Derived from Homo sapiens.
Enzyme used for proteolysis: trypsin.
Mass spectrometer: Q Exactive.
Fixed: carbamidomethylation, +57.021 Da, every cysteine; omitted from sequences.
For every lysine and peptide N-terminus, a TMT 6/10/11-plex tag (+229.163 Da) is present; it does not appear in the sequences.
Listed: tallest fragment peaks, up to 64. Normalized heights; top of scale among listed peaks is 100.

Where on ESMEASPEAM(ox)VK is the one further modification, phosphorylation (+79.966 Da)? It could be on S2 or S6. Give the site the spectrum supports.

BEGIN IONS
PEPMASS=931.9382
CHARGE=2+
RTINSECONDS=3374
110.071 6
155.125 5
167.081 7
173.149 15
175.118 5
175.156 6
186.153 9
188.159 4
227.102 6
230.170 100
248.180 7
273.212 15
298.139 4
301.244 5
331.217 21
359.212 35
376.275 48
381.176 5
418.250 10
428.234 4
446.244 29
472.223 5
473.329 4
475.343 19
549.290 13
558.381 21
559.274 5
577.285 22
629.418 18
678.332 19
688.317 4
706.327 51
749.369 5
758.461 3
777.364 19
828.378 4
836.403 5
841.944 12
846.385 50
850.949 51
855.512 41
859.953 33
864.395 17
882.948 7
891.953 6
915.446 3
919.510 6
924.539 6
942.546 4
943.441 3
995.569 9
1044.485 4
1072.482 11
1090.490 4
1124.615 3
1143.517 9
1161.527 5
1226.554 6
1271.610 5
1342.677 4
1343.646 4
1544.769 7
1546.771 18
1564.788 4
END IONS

The site is S6, that is, ESMEAS(ph)PEAM(ox)VK. b2 at 446.244, b3 at 577.285 and b4 at 706.327 can be explained by S6 but not by S2.

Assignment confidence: 99%
Interpreted peaks: PE internal = 227.102, intact tag = 230.170, PEA internal = 298.139, a1 = 331.217, b1 = 359.212, y1 = 376.275, a2 = 418.250, b2-H2O = 428.234, b2 = 446.244, y2 = 475.343, a3 = 549.290, y3-CH4SO = 558.381, b3-H2O = 559.274, b3 = 577.285, y4-CH4SO = 629.418, a4 = 678.332, b4-H2O = 688.317, b4 = 706.327, a5 = 749.369, y5-CH4SO = 758.461, b5 = 777.364, b6-H3PO4 = 846.385, y6-CH4SO = 855.512, prec-H3PO4++ = 882.948, y6 = 919.510, b7-H3PO4 = 943.441, b8-H3PO4 = 1072.482, b9-H3PO4 = 1143.517